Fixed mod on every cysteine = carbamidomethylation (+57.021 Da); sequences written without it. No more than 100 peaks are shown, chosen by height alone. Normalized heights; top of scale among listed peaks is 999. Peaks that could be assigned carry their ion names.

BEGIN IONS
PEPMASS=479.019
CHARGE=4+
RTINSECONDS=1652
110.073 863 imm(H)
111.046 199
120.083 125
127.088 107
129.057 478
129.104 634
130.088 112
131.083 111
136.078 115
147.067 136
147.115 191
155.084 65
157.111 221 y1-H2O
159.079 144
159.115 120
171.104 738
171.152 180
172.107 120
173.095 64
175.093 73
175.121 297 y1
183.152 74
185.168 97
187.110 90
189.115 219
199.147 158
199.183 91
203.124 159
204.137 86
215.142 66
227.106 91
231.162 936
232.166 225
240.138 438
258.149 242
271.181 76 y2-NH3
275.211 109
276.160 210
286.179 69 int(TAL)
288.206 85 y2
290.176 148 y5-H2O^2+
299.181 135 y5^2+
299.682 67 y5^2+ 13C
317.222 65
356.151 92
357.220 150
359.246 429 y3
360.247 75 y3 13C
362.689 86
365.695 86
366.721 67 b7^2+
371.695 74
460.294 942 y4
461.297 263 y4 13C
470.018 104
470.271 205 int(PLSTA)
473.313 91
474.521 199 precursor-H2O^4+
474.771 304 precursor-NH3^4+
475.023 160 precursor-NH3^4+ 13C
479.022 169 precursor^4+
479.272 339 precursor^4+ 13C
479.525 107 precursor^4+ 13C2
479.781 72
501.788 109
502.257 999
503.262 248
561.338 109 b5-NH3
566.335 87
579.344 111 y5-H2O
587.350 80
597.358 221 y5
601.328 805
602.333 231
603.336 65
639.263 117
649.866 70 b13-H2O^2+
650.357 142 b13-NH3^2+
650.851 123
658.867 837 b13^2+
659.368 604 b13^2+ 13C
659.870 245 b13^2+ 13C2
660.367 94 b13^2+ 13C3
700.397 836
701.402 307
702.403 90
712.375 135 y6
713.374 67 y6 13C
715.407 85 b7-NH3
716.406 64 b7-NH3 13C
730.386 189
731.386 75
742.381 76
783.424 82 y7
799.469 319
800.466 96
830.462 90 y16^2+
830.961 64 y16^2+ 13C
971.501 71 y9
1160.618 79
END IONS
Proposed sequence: RPPARPGPLSTAN[Deamidated]HTALR
Estimated confidence: secure
Next best: -
Modified residues: deamidation on N13 | Elemental formula: C82H137N29O24 | Theoretical neutral mass: 1912.0391 Da | Bond coverage: 10 of 17 | Taxon: Homo sapiens | Observed mass: 1912.047 Da

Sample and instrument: The sample was obtained from Homo sapiens. Proteolytic enzyme: trypsin. The data were collected using HCD fragmentation.